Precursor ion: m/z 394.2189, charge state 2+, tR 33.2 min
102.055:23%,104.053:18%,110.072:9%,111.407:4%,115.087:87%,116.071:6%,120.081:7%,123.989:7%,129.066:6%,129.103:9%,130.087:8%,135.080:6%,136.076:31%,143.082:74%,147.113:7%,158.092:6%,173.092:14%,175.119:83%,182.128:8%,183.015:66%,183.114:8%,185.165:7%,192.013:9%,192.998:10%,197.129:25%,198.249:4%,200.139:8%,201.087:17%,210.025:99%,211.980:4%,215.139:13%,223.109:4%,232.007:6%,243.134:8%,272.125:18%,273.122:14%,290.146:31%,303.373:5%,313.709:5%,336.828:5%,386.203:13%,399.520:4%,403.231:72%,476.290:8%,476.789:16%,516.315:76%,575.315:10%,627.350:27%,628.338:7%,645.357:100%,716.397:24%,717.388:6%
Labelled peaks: 175.119 y1 +R, 290.146 y2 +D, 403.231 y3 +L, 516.315 y4 +I, 645.357 y5 +E, 716.397 y6 +A, 143.082 b2 +AA, 272.125 b3 +E, 158.092 y1-NH3, 273.122 y2-NH3, 386.203 y3-NH3, 627.350 y5-H2O, 115.087 a2, 173.092 int(AE-CO), 201.087 int(AE), 215.139 int(EI-CO), 243.134 int(EI), 102.055 immonium E
Suggested sequence: AAEILDR
Confidence in the match: 0.99
Mods: none; Formula: C33H58N10O12; Theoretical neutral mass: 786.4236 Da; Mass error: -0.4 ppm; Matched intensity: 61%; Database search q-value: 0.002; Observed mass: 786.423 Da; Order taken from the database: none

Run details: Peptides were produced with trypsin as the protease. How were the spectra acquired? On Q Exactive, using HCD.